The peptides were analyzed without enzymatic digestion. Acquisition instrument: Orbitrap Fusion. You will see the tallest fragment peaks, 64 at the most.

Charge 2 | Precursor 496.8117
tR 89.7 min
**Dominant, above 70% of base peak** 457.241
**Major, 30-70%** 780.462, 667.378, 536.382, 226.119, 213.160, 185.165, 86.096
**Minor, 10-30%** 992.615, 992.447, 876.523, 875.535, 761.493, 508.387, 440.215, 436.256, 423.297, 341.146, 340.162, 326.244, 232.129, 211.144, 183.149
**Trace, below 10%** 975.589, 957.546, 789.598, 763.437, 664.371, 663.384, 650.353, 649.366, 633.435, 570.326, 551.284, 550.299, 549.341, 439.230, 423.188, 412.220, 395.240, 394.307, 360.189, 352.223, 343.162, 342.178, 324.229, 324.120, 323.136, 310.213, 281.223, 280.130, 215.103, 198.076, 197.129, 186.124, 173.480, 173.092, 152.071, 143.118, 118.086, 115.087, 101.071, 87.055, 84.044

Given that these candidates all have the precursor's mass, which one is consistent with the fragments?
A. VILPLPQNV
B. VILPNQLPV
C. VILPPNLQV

The answer is VILPLPQNV, option A. Matches (b and y ions) = 14 for A, 8 for B and 8 for C.

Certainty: 0.99
Peak annotations:
y1: 118.086
y2: 232.129
y3: 360.189
y4: 457.241
y5: 570.326
y6: 667.378
y7: 780.462
b2: 213.160
b3: 326.244
b4: 423.297
b5: 536.382
b6: 633.435
b7: 761.493
b8: 875.535
y2-NH3: 215.103
y3-H2O: 342.178
y3-NH3: 343.162
y4-H2O: 439.230
y4-NH3: 440.215
y6-NH3: 650.353
y7-NH3: 763.437
y8-NH3: 876.523
a2: 185.165
a5: 508.387
precursor: 992.615
internal LP-CO: 183.149
internal LP: 211.144
internal PQ: 226.119
internal ILP: 324.229
internal PQN: 340.162
internal PLPQ: 436.256
internal PLPQN: 550.299
Q-NH3 immonium: 84.044
L/I immonium: 86.096
N immonium: 87.055
Q immonium: 101.071